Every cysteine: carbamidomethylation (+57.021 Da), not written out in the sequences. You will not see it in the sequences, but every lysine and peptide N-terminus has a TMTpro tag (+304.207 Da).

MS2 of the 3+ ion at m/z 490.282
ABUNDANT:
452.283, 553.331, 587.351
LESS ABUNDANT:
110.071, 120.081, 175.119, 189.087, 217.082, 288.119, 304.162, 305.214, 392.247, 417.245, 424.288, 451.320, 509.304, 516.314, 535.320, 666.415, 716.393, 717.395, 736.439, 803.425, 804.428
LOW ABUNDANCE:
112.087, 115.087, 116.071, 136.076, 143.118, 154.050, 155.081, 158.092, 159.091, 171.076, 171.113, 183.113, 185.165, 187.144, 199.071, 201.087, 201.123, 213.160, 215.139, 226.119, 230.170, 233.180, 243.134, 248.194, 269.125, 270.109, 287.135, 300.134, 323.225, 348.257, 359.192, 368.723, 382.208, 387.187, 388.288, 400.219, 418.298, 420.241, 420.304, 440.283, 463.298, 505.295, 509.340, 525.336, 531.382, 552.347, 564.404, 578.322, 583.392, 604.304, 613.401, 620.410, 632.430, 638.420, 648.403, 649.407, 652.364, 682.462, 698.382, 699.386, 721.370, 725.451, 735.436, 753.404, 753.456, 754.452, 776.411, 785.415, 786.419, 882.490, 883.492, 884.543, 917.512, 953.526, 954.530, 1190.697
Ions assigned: b2+ at 553.331, y5+ at 587.351, b1+ at 452.283, b2-H2O+ at 535.320, y4+ at 516.314, y3+ at 417.245, y1+ at 175.119, imm. F at 120.081, b3+ at 666.415, y7+ at 803.425, tag ion at 305.214, int. SE at 217.082, int. SE-CO at 189.087, y6+ at 716.393, y2+ at 304.162, a1+ at 424.288, int. SEA at 288.119, a2+ at 525.336, a3+ at 638.420, b4-H2O+ at 735.436, y3-NH3+ at 400.219, y2-NH3+ at 287.135, int. AV-CO at 143.118, int. SE-H2O at 199.071, int. LE at 243.134, int. TI at 215.139, int. TI-CO at 187.144, y1-NH3+ at 158.092, y6-H2O+ at 698.382, int. AV at 171.113, b5+ at 882.490, int. SEAV at 387.187, int. VL-CO at 185.165, y7-H2O+ at 785.415, int. EA at 201.087, b3-H2O+ at 648.403, imm. R-NH3 at 112.087, int. SEA-H2O at 270.109, int. IS at 201.123, int. VL at 213.160, int. IS-H2O at 183.113, b6+ at 953.526
Sequences that fit: {"FTISEAVLER": 0.99}
PTMs: only the fixed ones
Elemental formula: C60[13C]7H110N14[15N]2O20
Calculated mass: 1467.8258 Da
Share of listed intensity explained: 67%
Bonds covered: 9 of 9
Protein's organism: Rattus norvegicus
Neutral mass: 1467.824 Da
Residues the ladder does not order: none

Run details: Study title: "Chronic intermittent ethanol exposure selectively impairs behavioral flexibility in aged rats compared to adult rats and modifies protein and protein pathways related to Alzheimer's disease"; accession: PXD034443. The biological source of the sample is Rattus norvegicus. Conditions of this sample: material: hippocampus; time: aged (70 weeks old at start); tmt mix: ethanol gavage and water gavage rats; fraction: 3. The peptides result from digestion with trypsin. The instrument in this experiment was Q Exactive HF.